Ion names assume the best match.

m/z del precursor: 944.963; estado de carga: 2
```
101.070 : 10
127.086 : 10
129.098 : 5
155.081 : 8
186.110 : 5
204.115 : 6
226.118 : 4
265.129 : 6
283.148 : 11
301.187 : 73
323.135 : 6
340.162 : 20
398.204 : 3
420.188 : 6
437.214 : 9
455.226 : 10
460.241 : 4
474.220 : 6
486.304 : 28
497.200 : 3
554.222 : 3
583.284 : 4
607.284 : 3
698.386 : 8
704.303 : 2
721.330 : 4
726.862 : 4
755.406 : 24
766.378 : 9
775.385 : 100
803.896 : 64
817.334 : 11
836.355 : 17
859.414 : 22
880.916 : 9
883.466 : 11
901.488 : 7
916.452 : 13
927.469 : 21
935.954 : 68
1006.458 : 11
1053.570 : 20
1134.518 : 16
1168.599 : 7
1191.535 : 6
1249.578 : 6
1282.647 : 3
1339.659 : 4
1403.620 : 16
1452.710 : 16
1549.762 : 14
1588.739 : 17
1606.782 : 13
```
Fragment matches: 301.187 is y3 +PGK, 486.304 is y5 +GK, 698.386 is y7 +PD, 755.406 is y8 +G, 883.466 is y9 +Q, 1053.570 is y11 +GI, 1168.599 is y12 +D, 1282.647 is y13 +N, 1339.659 is y14 +G, 1452.710 is y15 +P[+15.9949], 726.862 is y15²⁺, 1549.762 is y16 +P, 775.385 is y16²⁺, 1606.782 is y17 +G, 803.896 is y17²⁺, 916.452 is y19²⁺ +PQ, 155.081 is b2 +GP, 340.162 is b4 +QG, 437.214 is b5 +P, 607.284 is b7 +P[+15.9949]G, 721.330 is b8 +N, 836.355 is b9 +D, 1006.458 is b11 +GI, 1134.518 is b12 +Q, 1191.535 is b13 +G, 1403.620 is b15 +PD, 1588.739 is b17 +GK, 766.378 is y16-H2O²⁺, 859.414 is y18-NH3²⁺, 265.129 is b3-H2O, 323.135 is b4-NH3, 420.188 is b5-NH3, 704.303 is b8-NH3, 127.086 is a2, 935.954 is prec-H2O²⁺, 226.118 is int PQ, 398.204 is int PDGK, 497.200 is int PP[+15.9949]GND, 554.222 is int PP[+15.9949]GNDG, 101.070 is imm Q
Likeliest peptide: GPQGPP[+15.9949]GNDGIQGPDGKPGK
How sure: strong
Modifications: oxidation on P6
Molecular formula: C79H125N25O29
Calculated mass: 1887.9075 Da
Organism: Heligmosomoides polygyrus

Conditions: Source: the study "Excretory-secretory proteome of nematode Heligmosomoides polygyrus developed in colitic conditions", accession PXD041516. Sample from Heligmosomoides polygyrus bakeri. Sample conditions: material: excretory-secretory products; time: L4 stage (6 days post infection). enzyme=trypsin. Measured on LTQ Orbitrap Elite.